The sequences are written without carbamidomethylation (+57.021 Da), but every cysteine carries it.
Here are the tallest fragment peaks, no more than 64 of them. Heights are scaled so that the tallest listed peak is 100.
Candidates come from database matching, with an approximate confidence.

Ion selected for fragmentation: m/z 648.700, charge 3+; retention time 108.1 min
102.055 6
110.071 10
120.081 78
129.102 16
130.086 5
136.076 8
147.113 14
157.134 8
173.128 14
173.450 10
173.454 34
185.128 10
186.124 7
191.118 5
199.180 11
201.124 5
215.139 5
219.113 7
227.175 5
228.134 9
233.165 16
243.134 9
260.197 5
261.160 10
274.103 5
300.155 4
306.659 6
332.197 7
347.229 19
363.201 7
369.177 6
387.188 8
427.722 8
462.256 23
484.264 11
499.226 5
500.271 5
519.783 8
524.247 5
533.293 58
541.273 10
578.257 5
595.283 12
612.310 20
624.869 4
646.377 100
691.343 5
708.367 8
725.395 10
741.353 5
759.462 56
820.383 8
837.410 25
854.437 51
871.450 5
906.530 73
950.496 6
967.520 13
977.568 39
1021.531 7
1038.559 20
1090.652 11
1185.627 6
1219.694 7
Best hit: LNANQALELAFLIADSLK
Estimated confidence: 99%
PTMs: none
Chemical formula: C88H146N22O27
Calculated monoisotopic mass: 1943.0728 Da
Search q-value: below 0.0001
Observed mass: 1943.078 Da
Order taken from the database: L1-N2, A3-Q5
Marked peaks: immonium E = 102.055, immonium F = 120.081, y1-H2O = 129.102, y1-NH3 = 130.086, y1 = 147.113, internal AL-CO = 157.134, internal SL-CO = 173.128, internal AL = 185.128, internal AF-CO = 191.118, internal LI-CO = 199.180, internal SL = 201.124, internal LE-CO = 215.139, internal AF = 219.113, internal LI = 227.175, b2 = 228.134, internal FL-CO = 233.165, internal LE = 243.134, y2 = 260.197, internal FL = 261.160, internal ADS = 274.103, internal IAD = 300.155, internal LAF = 332.197, y3 = 347.229, internal IADS = 387.188, y4 = 462.256, b5-NH3 = 524.247, y5 = 533.293, b5 = 541.273, b6-NH3 = 595.283, b6 = 612.310, y6 = 646.377, b7-NH3 = 708.367, b7 = 725.395, y7 = 759.462, b8-NH3 = 837.410, b8 = 854.437, y8 = 906.530, b9-NH3 = 950.496, b9 = 967.520, y9 = 977.568, b10-NH3 = 1021.531, b10 = 1038.559, y10 = 1090.652, b11 = 1185.627, y11 = 1219.694

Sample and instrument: Species in the dataset: Sulfurospirillum multivorans and Sulfurospirillum cavolei NBRC 109482. Experimental condition: material: cells; extract: crude extract, short SDS gel cleanup. Protein cleavage by trypsin. Mass spectrometer Orbitrap Fusion, fragmentation HCD.